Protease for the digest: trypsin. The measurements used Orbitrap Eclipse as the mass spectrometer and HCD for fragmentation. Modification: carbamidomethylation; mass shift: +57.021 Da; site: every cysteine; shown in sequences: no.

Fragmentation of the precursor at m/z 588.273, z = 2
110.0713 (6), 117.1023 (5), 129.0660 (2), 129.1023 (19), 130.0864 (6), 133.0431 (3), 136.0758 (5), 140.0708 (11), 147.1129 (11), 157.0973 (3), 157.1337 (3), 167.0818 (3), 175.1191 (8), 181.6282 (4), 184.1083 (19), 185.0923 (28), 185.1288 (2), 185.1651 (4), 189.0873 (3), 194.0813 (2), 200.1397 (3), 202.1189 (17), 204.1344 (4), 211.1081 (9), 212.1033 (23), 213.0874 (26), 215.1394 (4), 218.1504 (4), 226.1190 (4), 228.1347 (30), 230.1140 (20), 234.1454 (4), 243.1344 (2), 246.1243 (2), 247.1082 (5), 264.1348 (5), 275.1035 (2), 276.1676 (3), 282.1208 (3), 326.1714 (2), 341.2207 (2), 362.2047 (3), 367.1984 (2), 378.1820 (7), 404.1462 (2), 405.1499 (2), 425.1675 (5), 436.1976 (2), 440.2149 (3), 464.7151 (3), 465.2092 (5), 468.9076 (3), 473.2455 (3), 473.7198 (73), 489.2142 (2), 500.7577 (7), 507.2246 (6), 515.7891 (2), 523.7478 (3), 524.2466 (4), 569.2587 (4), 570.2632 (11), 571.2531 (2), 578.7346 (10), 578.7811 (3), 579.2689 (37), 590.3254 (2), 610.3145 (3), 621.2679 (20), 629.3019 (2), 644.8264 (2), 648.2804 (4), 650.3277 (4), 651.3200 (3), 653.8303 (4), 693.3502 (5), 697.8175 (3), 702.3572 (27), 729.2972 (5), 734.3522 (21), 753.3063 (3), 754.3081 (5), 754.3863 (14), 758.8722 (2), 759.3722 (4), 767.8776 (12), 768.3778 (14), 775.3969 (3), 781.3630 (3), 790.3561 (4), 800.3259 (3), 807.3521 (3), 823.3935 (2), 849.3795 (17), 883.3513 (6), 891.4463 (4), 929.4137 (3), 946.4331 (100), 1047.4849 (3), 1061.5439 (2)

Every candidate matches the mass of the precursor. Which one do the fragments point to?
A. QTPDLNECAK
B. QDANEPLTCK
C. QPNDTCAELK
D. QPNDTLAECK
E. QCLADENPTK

Answer: A
Matched b and y fragment ions: 12 for A, 3 for B, 4 for C, 5 for D and 3 for E.

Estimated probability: 0.99
Peak assignments: y1-H2O+ at 129.1023 | y1-NH3+ at 130.0864 | imm C(cam) at 133.0431 | y1+ at 147.1129 | y2-H2O+ at 200.1397 | a2+ at 202.1189 | b2-H2O+ at 212.1033 | b2-NH3+ at 213.0874 | y2+ at 218.1504 | internal LN at 228.1347 | b2+ at 230.1140 | internal PDL at 326.1714 | y3+ at 378.1820 | b4-NH3+ at 425.1675 | internal PDLN at 440.2149 | y8-H2O++ at 464.7151 | y8-NH3++ at 465.2092 | y8++ at 473.7198 | y4-H2O+ at 489.2142 | y4+ at 507.2246 | y9++ at 524.2466 | internal PDLNE at 569.2587 | precursor-H2O++ at 579.2689 | y5+ at 621.2679 | y6+ at 734.3522 | y7+ at 849.3795 | y8-NH3+ at 929.4137 | y8+ at 946.4331 | y9+ at 1047.4849